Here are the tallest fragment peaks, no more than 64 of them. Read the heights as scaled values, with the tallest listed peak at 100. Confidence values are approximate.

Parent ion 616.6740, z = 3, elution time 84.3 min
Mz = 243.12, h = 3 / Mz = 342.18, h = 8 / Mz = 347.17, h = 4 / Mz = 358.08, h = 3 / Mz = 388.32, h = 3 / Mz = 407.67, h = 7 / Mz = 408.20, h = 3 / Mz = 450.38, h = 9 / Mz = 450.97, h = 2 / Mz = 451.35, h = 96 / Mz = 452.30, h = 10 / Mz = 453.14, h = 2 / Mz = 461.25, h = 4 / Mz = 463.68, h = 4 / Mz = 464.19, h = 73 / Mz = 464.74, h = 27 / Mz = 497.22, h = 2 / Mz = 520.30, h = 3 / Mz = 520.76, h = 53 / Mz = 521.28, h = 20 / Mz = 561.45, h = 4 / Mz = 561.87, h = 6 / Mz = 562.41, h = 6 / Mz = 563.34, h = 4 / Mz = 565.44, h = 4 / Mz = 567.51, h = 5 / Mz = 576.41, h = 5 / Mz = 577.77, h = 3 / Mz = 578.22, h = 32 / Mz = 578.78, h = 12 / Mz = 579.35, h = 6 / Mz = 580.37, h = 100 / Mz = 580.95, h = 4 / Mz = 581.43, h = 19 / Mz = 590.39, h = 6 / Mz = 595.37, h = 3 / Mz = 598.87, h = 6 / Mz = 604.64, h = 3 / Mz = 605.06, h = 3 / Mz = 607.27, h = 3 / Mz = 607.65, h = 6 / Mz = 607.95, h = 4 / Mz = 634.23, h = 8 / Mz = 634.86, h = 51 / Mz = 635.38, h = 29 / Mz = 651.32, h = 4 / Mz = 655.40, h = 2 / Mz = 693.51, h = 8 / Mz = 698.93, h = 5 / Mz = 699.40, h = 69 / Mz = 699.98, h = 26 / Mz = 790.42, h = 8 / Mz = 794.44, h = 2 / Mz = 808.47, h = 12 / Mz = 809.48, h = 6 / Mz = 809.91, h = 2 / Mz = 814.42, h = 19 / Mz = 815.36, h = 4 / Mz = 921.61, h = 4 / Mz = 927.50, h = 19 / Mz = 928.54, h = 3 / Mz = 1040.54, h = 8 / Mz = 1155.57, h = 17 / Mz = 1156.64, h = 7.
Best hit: [+304.2071]-DAC[+57.0215]YILDLEK[+304.2071] - 99%
PTMs: a TMTpro tag on the N-terminus, carbamidomethylation on C3 and a TMTpro tag on K10; Precursor mass error: +0.3 ppm; Matched intensity: 67%; Backbone bonds with an ion: 7 of 9; Precursor neutral mass: 1847.000 Da
Marked peaks:
| m/z | ion |
|---|---|
| 451.35 | y(1) |
| 580.37 | y(2) |
| 693.51 | y(3) |
| 808.47 | y(4) |
| 921.61 | y(5) |
| 461.25 | y(5)++ |
| 651.32 | b(3) |
| 814.42 | b(4) |
| 927.50 | b(5) |
| 464.19 | b(5)++ |
| 1040.54 | b(6) |
| 520.76 | b(6)++ |
| 1155.57 | b(7) |
| 578.22 | b(7)++ |
| 634.86 | b(8)++ |
| 699.40 | b(9)++ |
| 562.41 | y(2)-H2O |
| 452.30 | y(1) M+1 |
| 809.48 | y(4) M+1 |
| 815.36 | b(4) M+1 |
| 928.54 | b(5) M+1 |
| 1156.64 | b(7) M+1 |

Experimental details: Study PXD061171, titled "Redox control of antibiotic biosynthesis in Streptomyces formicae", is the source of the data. The biological material was derived from Streptomyces formicae. Sample details: material: whole-cell biomass; medium: SFM agar; time: 5 days growth. Digest: trypsin. Instrument used: Orbitrap Eclipse. Fragmentation used: CID. Low-resolution MS/MS; allow 0.5 m/z on fragment masses.